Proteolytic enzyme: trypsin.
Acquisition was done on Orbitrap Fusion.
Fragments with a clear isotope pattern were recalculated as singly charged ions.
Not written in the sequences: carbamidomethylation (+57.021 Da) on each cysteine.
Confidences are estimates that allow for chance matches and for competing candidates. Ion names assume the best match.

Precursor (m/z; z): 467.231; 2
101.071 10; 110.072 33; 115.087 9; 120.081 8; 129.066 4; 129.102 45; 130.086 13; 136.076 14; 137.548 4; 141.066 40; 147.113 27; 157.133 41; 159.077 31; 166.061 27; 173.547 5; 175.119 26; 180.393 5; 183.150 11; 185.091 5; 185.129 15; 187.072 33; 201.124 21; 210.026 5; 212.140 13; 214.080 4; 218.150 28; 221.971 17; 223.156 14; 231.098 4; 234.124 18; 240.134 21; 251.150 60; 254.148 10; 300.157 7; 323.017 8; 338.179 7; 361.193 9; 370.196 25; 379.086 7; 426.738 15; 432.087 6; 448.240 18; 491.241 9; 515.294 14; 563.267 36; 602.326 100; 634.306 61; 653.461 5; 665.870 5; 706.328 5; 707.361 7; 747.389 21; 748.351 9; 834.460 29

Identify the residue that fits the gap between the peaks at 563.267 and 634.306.
Observed difference: 71.039. Matching residue: alanine (A). Residue mass: 71.037.

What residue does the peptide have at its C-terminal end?
K (lysine).

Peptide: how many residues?
The peptide is 9 residues long.

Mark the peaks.
  147.113 y1
  218.150 y2
  448.240 y4
  563.267 y5
  634.306 y6
  747.389 y7
  187.072 b2
  300.157 b3
  129.102 y1-H2O
  130.086 y1-NH3
  201.124 y2-NH3
  159.077 a2

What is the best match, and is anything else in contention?
- ADLADTEAK [99%]

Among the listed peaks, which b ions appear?
b2 and b3.

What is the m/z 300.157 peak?
m/z 300.157 is due to b3, that is, the first 3 residues (ADL), charge 1+.

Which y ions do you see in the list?
y1, y2, y4, y5, y6 and y7.

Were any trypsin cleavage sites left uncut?
Zero missed sites.